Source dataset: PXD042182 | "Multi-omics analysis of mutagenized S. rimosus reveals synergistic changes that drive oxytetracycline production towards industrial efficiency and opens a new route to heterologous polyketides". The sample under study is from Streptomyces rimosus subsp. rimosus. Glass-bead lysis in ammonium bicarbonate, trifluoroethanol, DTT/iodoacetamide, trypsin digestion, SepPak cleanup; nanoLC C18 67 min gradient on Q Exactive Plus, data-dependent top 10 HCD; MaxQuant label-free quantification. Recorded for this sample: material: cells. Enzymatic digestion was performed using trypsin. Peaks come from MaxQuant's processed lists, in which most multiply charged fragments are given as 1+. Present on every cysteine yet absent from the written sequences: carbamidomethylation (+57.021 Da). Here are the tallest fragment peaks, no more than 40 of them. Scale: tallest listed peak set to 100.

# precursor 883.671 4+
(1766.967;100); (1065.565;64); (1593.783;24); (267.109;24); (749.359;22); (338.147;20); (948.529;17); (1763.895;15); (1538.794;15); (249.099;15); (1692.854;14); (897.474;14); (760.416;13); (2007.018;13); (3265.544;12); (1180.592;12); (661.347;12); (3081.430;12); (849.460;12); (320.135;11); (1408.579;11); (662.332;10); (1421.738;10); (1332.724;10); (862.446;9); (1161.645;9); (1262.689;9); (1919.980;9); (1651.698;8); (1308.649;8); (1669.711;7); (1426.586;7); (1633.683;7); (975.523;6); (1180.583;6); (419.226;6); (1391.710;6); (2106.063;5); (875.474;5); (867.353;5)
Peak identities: b2-H2O = 249.099, b2 = 267.109, b3-H2O = 320.135, b3 = 338.147, y6 = 661.347, y7 = 760.416, y8 = 897.474, y10 = 1065.565, y11 = 1180.592, y12 = 1308.649, b13-H2O = 1408.579, y13 = 1421.738, b13 = 1426.586, y15 = 1593.783, b16-H2O = 1651.698, b16 = 1669.711, y16 = 1692.854, y17 = 1763.895, y19 = 1919.980, y20 = 2007.018, y21 = 2106.063, y30 = 3081.430, y32 = 3265.544
First choice: EHALGAYDTHDTDVSGVAVGDLQDPAHVANAMVR
Match confidence: 99%
Elemental formula: C149H231N45O53S
Intensity explained: 57%
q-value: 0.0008
Taxon: Streptomyces rimosus
Precursor neutral mass: 3530.655 Da
Order not fixed by the main ion series: E1-H2, G5-D13, G20-D21, P25-A26, A29-R34